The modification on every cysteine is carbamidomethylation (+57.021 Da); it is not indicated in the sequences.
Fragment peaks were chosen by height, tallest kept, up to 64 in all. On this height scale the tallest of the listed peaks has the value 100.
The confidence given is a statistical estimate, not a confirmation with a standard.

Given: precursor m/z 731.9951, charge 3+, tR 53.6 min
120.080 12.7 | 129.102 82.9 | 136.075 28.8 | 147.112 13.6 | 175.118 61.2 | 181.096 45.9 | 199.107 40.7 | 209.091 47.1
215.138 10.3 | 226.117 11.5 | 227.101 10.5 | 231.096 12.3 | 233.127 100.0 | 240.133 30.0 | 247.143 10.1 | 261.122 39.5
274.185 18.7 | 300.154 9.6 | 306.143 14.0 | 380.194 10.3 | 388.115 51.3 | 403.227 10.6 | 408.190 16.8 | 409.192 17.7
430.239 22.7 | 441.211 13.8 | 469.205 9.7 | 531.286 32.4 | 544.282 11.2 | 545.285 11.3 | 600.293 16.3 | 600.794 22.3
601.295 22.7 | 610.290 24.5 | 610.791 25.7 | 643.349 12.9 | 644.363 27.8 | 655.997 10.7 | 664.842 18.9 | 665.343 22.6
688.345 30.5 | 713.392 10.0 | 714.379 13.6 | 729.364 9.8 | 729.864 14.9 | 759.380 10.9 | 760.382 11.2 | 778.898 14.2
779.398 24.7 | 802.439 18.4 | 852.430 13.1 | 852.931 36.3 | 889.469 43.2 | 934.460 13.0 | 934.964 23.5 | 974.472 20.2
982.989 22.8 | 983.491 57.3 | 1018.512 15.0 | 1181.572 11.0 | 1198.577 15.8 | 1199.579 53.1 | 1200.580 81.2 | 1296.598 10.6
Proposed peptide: EEM(+15.99)LNQHDYESASLQEVR
Confidence in the match: 0.99
Theoretical neutral mass: 2192.9644 Da
Share of listed intensity explained: 23%
Bond coverage: 10 of 17
Organism: Mus musculus
Order taken from the database: E1-H7, A12-S13
Assignments: 175.118 y1, 388.115 b3-H2O, 889.469 y8, 531.286 y4, 136.075 imm. Y, 644.363 y5, 274.185 y2, 802.439 y7, 1018.512 y9, 714.379 y6-NH3, 231.096 a2, 1181.572 y10, 1296.598 y11, 403.227 y3, 713.392 y6-H2O

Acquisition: This one is from Mus musculus. The study examines how pancreatic cancer-induced cachexia changes the active kinome of skeletal muscle. Mice received orthotopic pancreatic cancer cells or a sham surgery. Quadriceps muscle was collected when tumour-bearing mice showed cachexia and was profiled by kinase inhibitor bead enrichment and LC-MS/MS. Sample conditions: strain: C57BL/6J; material: quadriceps muscle; extract: multiplexed kinase inhibitor bead enrichment. Enzymatic digestion was performed using trypsin. Instrument = Q Exactive HF; fragmentation = HCD.